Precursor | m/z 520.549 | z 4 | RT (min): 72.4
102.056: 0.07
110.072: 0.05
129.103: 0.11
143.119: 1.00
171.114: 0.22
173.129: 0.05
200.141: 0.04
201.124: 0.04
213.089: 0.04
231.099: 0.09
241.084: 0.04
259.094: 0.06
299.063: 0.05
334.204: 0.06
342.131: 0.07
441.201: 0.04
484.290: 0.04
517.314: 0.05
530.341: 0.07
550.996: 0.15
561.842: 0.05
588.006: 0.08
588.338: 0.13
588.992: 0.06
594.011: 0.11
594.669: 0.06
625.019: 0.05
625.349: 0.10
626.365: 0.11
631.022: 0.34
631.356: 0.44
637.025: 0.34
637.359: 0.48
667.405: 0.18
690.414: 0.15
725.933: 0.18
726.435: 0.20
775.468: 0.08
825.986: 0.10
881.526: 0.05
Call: GLEETVAKELQTLHNLRK
Conf.: near certain, 99%
Modifications: none
Monoisotopic mass: 2078.1484 Da
Intensity explained: 74%
Protein: Kinesin-1 heavy chain (KIF5B, P33176)
Location: 784-801
Species: Homo sapiens
Assigned peaks:
102.056: 0.07 = imm. E
110.072: 0.05 = imm. H
129.103: 0.11 = y1-H2O
143.119: 1.00 = a2
171.114: 0.22 = b2
173.129: 0.05 = TV-CO internal
200.141: 0.04 = y3-NH3++
201.124: 0.04 = TV internal
213.089: 0.04 = ET-H2O internal
231.099: 0.09 = ET internal
241.084: 0.04 = EE-H2O internal
259.094: 0.06 = EE internal
299.063: 0.05 = n/a
334.204: 0.06 = y5++
342.131: 0.07 = n/a
441.201: 0.04 = n/a
484.290: 0.04 = y12+++
517.314: 0.05 = y13+++
530.341: 0.07 = y4
550.996: 0.15 = y14+++
561.842: 0.05 = y9++
588.006: 0.08 = n/a
588.338: 0.13 = n/a
588.992: 0.06 = n/a
594.011: 0.11 = y15+++
594.669: 0.06 = n/a
625.019: 0.05 = n/a
625.349: 0.10 = n/a
626.365: 0.11 = y10++
631.022: 0.34 = n/a
631.356: 0.44 = n/a
637.025: 0.34 = y16+++
637.359: 0.48 = y16+++ 13C
667.405: 0.18 = y5
690.414: 0.15 = y11++
725.933: 0.18 = y12++
726.435: 0.20 = y12++ 13C
775.468: 0.08 = y13++
825.986: 0.10 = y14++
881.526: 0.05 = n/a

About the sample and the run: Origin (species): Homo sapiens. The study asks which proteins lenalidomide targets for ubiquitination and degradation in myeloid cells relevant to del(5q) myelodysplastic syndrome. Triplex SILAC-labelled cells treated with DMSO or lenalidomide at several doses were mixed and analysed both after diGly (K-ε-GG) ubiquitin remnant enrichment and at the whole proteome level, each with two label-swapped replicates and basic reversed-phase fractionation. Conditions of this sample: extract: whole proteome; method: triplex SILAC (light/medium/heavy), basic reversed-phase fractionation, Q Exactive; silac mix: light DMSO, medium lenalidomide 1 uM, heavy lenalidomide 10 uM; fraction: 17. The protease here was trypsin. How were the ions fragmented? By HCD.